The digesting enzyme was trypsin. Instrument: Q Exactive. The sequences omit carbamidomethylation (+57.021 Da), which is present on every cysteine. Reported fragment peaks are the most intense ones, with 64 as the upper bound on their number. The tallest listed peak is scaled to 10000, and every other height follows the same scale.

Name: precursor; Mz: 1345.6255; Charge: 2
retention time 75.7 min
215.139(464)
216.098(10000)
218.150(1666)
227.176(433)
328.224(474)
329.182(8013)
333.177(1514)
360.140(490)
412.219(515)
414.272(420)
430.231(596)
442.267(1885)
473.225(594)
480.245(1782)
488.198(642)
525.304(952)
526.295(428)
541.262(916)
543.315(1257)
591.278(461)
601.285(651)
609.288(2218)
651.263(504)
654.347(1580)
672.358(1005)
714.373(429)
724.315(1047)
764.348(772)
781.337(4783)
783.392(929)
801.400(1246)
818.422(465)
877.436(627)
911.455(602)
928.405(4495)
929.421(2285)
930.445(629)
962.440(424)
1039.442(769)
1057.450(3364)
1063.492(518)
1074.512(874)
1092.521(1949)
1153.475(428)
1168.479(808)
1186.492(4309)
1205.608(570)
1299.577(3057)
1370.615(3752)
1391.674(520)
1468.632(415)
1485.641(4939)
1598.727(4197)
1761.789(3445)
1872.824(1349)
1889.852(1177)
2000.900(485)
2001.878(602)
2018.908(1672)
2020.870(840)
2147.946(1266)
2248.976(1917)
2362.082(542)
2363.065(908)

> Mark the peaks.
215.139 -> int(LT), 216.098 -> b2, 218.150 -> y2, 227.176 -> int(IL), 328.224 -> int(ILT), 329.182 -> b3, 333.177 -> y3, 360.140 -> int(TEE), 414.272 -> a4, 442.267 -> b4, 473.225 -> int(LTEE), 480.245 -> y4, 488.198 -> int(TEEQ), 525.304 -> b5-H2O, 543.315 -> b5, 591.278 -> y5-H2O, 609.288 -> y5, 654.347 -> b6-H2O, 672.358 -> b6, 724.315 -> y6, 781.337 -> y7, 783.392 -> b7-H2O, 801.400 -> b7, 911.455 -> b8-H2O, 928.405 -> y8, 929.421 -> y8 isotope, 1039.442 -> y9-H2O, 1057.450 -> y9, 1074.512 -> b9-H2O, 1092.521 -> b9, 1168.479 -> y10-H2O, 1186.492 -> y10, 1205.608 -> b10, 1299.577 -> y11, 1370.615 -> y12, 1391.674 -> b12, 1485.641 -> y13, 1598.727 -> y14, 1761.789 -> y15, 1872.824 -> y16-NH3, 1889.852 -> y16, 2001.878 -> y17-NH3, 2147.946 -> y18, 2248.976 -> y19, 2362.082 -> y20, 2363.065 -> y20 isotope

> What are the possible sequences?
SQILTEEQYLDALEEFGDEFDAK
Reliability: high, 99%

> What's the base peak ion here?
The ion observed at m/z 216.098 is b2. It represents the first 2 residues (SQ), charge 1+.